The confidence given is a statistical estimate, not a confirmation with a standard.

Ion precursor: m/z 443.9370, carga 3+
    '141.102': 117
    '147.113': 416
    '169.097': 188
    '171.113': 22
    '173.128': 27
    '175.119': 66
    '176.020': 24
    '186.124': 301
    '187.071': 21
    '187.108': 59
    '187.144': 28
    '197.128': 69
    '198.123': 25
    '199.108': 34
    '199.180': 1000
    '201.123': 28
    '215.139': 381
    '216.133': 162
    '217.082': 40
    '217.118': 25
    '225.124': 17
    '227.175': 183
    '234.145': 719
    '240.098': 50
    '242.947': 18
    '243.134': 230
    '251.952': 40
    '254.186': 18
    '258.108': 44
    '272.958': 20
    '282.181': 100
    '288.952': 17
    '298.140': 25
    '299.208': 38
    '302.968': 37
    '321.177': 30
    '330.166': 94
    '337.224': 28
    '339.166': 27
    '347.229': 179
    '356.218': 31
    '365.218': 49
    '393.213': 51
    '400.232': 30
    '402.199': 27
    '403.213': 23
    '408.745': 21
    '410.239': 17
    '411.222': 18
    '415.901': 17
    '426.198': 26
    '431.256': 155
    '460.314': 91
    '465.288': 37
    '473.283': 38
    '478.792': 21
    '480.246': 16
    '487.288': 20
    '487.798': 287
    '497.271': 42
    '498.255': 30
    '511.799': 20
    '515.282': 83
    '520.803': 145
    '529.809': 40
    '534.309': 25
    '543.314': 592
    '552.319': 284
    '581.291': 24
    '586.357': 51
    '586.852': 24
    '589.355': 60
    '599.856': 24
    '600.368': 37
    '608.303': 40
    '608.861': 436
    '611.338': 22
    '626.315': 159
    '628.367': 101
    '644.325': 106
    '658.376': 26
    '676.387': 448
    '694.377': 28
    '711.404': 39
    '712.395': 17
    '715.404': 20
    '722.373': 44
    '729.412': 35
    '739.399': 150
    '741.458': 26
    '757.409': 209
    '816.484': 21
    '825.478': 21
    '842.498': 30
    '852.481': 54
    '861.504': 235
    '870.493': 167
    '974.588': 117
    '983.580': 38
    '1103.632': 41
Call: IIELK(cam)SEILSK
Confidence in the match: medium
Also possible: none
Precursor neutral mass: 1328.789 Da
Fragment annotation: 147.113 [y1] | 173.128 [internal-LS-CO] | 199.180 [a2] | 201.123 [internal-LS] | 215.139 [internal-IE-CO] | 216.133 [y2-H2O] | 217.082 [internal-SE] | 217.118 [y2-NH3] | 225.124 [internal-IE-H2O] | 227.175 [b2] | 234.145 [y2] | 243.134 [internal-IE] | 299.208 [internal-LK(cam)] | 330.166 [internal-SEI] | 347.229 [y3] | 356.218 [b3] | 402.199 [internal-K(cam)SE] | 431.256 [y7^2] | 460.314 [y4] | 478.792 [y8-H2O^2] | 487.798 [y8^2] | 515.282 [internal-ELK(cam)S] | 543.314 [y9-H2O^2] | 552.319 [y9^2] | 589.355 [y5] | 599.856 [y10-H2O^2] | 608.861 [y10^2] | 658.376 [y6-H2O] | 676.387 [y6] | 741.458 [b6] | 842.498 [a7] | 852.481 [b7-H2O] | 861.504 [y7] | 870.493 [b7] | 974.588 [y8] | 983.580 [b8] | 1103.632 [y9]

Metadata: Taxon: Homo sapiens. The sample: material: purified recombinant MRN complex with ATM and DNA; strain: Expi293F (expression host); treatment: BS3 crosslinking with 80 bp dsDNA, ATP and ATM; extract: in-gel trypsin digest. Proteins were cut into peptides with trypsin. Mass spectrometer: Orbitrap Exploris 480. Fragment m/z values are singly charged equivalents where a charge could be assigned, and as recorded otherwise.